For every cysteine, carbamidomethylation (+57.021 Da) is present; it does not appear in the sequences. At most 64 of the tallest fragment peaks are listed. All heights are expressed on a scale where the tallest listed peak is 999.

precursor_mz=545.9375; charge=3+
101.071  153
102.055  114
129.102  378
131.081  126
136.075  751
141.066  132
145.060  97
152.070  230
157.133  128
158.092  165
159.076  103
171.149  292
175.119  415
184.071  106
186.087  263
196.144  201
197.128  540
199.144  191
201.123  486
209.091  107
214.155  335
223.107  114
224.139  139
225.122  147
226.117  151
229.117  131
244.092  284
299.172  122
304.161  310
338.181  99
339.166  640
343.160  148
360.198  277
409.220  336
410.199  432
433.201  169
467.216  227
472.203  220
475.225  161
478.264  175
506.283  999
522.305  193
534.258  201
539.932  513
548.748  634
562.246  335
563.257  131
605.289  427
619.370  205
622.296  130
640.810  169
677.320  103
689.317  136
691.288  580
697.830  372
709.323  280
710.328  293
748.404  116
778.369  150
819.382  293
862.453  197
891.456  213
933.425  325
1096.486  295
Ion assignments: 175.119 = y1; 304.161 = y2; 433.201 = y3; 562.246 = y4; 691.288 = y5; 819.382 = y6; 410.199 = y6 2+; 933.425 = y7; 467.216 = y7 2+; 1096.486 = y8; 548.748 = y8 2+; 605.289 = y9 2+; 640.810 = y10 2+; 697.830 = y11 2+; 158.092 = y1-NH3; 689.317 = y11-NH3 2+; 224.139 = b2-H2O; 225.122 = b2-NH3; 338.181 = b3-H2O; 339.166 = b3-NH3; 409.220 = b4-H2O; 522.305 = b5-H2O; 101.071 = a1; 214.155 = a2; 539.932 = prec-H2O 3+; 186.087 = int(NA); 299.172 = int(LNA); 102.055 = immonium E; 136.075 = immonium Y
Putative IDs:
1. QLNAIYNKEEEER (99%)
PTMs: none
Formula: C69H110N20O26
Calculated monoisotopic mass: 1634.7900 Da
Precursor error: +0.4 ppm
From protein: Protein kinase domain-containing protein (AXG93_3310s1170, A0A176W0X2)
Protein's organism: Marchantia polymorpha
Order not fixed by the main ion series: Q1-L2
Another precursor seems to contribute: DINELPPHR, charge 2, m/z 545.78; its peaks: 229.117 = b2; 343.160 = b3; 472.203 = b4; 506.283 = y4; 619.370 = y5; 748.404 = y6; 862.453 = y7

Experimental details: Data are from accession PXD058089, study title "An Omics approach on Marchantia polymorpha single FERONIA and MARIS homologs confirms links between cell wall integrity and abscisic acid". Species of origin: Marchantia polymorpha. Cleavage enzyme: trypsin. Tandem mass spectra were obtained on Q Exactive Plus by means of HCD fragmentation.